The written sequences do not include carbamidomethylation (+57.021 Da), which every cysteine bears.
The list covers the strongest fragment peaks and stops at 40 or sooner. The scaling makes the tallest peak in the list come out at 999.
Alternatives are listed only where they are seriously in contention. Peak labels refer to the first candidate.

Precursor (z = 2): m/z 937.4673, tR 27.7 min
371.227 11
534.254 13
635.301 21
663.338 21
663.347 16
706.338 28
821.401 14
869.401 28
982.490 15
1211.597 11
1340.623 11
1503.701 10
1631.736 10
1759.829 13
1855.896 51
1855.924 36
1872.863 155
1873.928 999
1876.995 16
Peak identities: y5 534.25, y6 635.30, y7 706.34, y8 869.40, y9 982.49, y12 1211.60, y15 1631.74, y16 1759.83, b3 371.23
Suggested sequence: LKEYQGTALYATGNTDK isolated at M+1
Estimated probability: 90%
Other contenders: n/a
Modifications: none; Molecular formula: C82H129N21O29; Calculated monoisotopic mass: 1871.9265 Da; Share of listed intensity explained: 10%; Cleavages seen: 9 of 16; Precursor neutral mass: 1872.920 Da (M+1 peak); Stretches of unproven order: Y4-Q5, G6-A8, G13-K17

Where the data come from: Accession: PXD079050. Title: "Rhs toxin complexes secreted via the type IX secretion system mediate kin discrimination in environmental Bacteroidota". The origin of the sample is Chryseobacterium nematophagum. Digestion: trypsin. Instrument | timsTOF HT.